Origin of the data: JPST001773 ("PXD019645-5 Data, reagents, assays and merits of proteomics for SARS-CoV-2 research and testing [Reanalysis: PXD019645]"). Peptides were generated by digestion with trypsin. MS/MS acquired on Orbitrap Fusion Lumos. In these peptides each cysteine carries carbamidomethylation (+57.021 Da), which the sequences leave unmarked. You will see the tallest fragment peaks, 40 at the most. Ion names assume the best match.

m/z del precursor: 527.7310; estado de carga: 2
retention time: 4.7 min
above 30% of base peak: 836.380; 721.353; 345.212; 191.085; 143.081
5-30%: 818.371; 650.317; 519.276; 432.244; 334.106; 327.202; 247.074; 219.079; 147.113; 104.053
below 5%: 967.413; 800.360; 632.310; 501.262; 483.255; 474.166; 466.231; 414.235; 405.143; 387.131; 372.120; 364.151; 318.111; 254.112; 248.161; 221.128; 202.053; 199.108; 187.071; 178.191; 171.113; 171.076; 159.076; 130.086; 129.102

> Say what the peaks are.
147.113 y1 +K, 248.161 y2 +T, 345.212 y3 +P, 432.244 y4 +S, 519.276 y5 +S, 650.317 y6 +M, 721.353 y7 +A, 836.380 y8 +D, 967.413 y9 +M, 219.079 b2 +SM, 334.106 b3 +D, 405.143 b4 +A, 129.102 y1-H2O, 130.086 y1-NH3, 327.202 y3-H2O, 414.235 y4-H2O, 501.262 y5-H2O, 632.310 y6-H2O, 818.371 y8-H2O, 387.131 b4-H2O, 191.085 a2, 159.076 internal DA-CO, 171.113 internal PT-CO, 187.071 internal DA, 199.108 internal PT, 247.074 internal MD, 318.111 internal MDA, 104.053 imm. M

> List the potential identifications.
{"SMDAMSSPTK": 0.99}